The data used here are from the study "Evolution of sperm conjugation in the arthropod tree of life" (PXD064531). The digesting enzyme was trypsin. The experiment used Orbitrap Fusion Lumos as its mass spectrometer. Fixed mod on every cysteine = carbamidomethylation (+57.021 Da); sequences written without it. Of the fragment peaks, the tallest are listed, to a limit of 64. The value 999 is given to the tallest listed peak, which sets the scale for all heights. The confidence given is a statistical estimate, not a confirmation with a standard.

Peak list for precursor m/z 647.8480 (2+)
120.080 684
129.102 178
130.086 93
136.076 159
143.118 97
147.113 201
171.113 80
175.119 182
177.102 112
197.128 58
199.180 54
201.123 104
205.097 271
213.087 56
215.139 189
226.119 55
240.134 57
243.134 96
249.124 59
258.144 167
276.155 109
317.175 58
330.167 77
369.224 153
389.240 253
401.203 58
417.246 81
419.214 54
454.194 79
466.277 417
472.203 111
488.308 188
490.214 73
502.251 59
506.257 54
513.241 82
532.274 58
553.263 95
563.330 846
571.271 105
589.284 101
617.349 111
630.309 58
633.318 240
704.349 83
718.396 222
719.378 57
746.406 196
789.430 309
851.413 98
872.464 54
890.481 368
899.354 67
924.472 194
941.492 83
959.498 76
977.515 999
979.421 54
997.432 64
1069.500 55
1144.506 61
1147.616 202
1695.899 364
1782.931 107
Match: FGISTATEVLEK
Estimated probability: 75%
Other contenders: none
Fragment ions: [(147.113, "y1"), (276.155, "y2"), (389.240, "y3"), (488.308, "y4"), (617.349, "y5"), (718.396, "y6"), (789.430, "y7"), (890.481, "y8"), (977.515, "y9"), (1147.616, "y11"), (205.097, "b2"), (506.257, "b5"), (129.102, "y1-18"), (130.086, "y1-17"), (258.144, "y2-18"), (872.464, "y8-18"), (959.498, "y9-18"), (177.102, "a2"), (143.118, "int. GI-28"), (171.113, "int. GI"), (201.123, "int. IS"), (215.139, "int. LE-28"), (243.134, "int. LE"), (330.167, "int. TEV"), (401.203, "int. ATEV"), (120.080, "imm(F)")]